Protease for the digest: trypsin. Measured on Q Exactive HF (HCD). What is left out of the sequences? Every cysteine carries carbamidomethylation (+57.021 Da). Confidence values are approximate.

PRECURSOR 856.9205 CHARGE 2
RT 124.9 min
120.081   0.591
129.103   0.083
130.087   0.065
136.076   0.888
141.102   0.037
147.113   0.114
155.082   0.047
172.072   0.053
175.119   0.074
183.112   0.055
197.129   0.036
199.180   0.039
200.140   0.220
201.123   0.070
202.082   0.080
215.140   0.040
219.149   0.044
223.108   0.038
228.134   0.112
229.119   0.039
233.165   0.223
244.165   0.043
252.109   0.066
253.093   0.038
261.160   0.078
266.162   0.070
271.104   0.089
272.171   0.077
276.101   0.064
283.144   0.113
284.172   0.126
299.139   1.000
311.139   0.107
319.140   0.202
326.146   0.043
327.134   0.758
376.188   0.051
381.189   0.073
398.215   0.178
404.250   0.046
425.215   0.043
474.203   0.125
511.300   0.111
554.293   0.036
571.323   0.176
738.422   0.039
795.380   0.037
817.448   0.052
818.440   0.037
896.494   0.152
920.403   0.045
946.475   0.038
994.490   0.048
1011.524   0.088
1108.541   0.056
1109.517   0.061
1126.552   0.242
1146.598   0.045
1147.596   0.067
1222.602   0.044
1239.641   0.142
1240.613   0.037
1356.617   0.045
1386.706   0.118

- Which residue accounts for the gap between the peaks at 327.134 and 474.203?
  The observed gap, 147.069, agrees with the residue mass of phenylalanine (F), 147.068.

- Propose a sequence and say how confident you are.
  - YYFLDDGTNLLNHK (99%)

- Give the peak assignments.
  147.113: y_1+, 284.172: y_2+, 398.215: y_3+, 511.300: y_4+, 738.422: y_6+, 896.494: y_8+, 1011.524: y_9+, 1126.552: y_10+, 1239.641: y_11+, 1386.706: y_12+, 327.134: b_2+, 474.203: b_3+, 129.103: y_1-H2O+, 130.087: y_1-NH3+, 266.162: y_2-H2O+, 381.189: y_3-NH3+, 994.490: y_9-NH3+, 1108.541: y_10-H2O+, 1109.517: y_10-NH3+, 1222.602: y_11-NH3+, 299.139: a_2+, 200.140: internal-NL-CO, 201.123: internal-LD-CO, 228.134: internal-NL, 229.119: internal-LD, 233.165: internal-FL-CO, 252.109: internal-NH, 261.160: internal-FL, 283.144: internal-YF-CO, 311.139: internal-YF, 376.188: internal-FLD, 120.081: F immonium, 136.076: Y immonium

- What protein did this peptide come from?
  Signal peptidase complex subunit 3 (spcs-3, P34525, Caenorhabditis elegans), residues 127 to 140.